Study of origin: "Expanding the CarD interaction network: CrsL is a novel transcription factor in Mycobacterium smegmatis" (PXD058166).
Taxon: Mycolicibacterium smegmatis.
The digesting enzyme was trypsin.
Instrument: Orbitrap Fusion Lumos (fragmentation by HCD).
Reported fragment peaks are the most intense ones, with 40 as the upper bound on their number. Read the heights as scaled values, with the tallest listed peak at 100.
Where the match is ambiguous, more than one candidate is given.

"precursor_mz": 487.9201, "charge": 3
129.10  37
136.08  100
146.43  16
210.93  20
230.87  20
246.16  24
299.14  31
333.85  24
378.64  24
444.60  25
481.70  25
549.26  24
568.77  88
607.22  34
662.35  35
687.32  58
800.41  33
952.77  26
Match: RQEAAMLLSTDAR
Assignment confidence: strong
Alternative assignments: -
Formula: C59H104N20O21S
Calculated monoisotopic mass: 1460.7406 Da
Precursor error: -1.4 ppm
Share of listed intensity explained: 27%
Backbone bonds with an ion: 4 of 12
From protein: Fatty acid synthase (MSMEI_4637, I7GCU8)
Position in protein: 3068-3080
Taxon: Mycolicibacterium smegmatis
Order taken from the database: R1-M6, S9-D11, A12-R13
Peaks accounted for:
- 246.16: y2
- 549.26: y5
- 662.35: y6
- 687.32: b6
- 800.41: b7